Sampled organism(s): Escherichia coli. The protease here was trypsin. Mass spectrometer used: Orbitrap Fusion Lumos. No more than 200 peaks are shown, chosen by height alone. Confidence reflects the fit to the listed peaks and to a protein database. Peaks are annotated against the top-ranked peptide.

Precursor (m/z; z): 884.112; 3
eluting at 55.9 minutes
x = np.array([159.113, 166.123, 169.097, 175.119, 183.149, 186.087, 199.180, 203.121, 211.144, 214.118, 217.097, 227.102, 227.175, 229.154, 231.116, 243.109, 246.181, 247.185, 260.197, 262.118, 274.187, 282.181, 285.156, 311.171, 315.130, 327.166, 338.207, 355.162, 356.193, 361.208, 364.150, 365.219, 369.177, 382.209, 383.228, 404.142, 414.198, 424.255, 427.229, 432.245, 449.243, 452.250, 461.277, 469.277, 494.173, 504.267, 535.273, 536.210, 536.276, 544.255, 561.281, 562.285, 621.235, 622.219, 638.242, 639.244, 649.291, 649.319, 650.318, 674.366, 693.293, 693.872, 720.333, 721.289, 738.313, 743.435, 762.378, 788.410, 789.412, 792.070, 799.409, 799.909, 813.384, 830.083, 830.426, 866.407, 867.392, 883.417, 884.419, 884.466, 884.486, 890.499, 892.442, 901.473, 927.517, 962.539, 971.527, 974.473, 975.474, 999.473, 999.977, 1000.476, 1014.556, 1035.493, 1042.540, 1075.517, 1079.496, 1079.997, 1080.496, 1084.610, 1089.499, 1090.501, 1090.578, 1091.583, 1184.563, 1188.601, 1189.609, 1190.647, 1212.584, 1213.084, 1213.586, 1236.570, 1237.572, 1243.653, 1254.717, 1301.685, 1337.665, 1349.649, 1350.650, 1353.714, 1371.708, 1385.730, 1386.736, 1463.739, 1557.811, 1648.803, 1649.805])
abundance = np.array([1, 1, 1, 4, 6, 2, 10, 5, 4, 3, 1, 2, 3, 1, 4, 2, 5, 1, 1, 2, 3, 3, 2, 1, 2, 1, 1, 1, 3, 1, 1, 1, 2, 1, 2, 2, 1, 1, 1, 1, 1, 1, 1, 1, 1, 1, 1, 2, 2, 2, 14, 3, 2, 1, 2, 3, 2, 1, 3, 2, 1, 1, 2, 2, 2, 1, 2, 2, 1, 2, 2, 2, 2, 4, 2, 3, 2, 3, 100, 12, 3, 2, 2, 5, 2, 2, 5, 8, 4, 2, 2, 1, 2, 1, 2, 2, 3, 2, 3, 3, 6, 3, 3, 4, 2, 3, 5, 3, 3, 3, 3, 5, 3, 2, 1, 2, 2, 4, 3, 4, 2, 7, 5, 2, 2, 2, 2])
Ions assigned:
175.12 y1
199.18 a2
227.18 b2
243.11 int GGQ
282.18 int IAP
356.19 int IGGQ
414.20 int GENI
452.25 b5-NH3
469.28 b5
536.21 int PDHGE
544.26 y5-NH3
561.28 y5
562.29 y5 13C
649.29 int PDHGEI
674.37 y6
788.41 y7
789.41 y7 13C
974.47 y9
975.47 y9 13C
999.47 y18++
999.98 y18++ 13C
1000.48 y18++ 13C2
1042.54 b11-NH3
1089.50 y10
1090.50 y10 13C
1188.60 b12
1212.58 y23++
1213.08 y23++ 13C
1213.59 y23++ 13C2
1236.57 y11
1237.57 y11 13C
1301.69 b13
1349.65 y12
1350.65 y12 13C
1648.80 y15
1649.81 y15 13C
Rank 1: LIGGQIAPDHGEILFDGENIPAMSR (0.99)
Calculated mass: 2649.3221 Da; Explained intensity: 27%; Protein match: Intermembrane phospholipid transport system ATP-binding protein MlaF (mlaF, P63388); Protein positions: 53-77; Taxon: Escherichia coli; Neutral mass: 2649.314 Da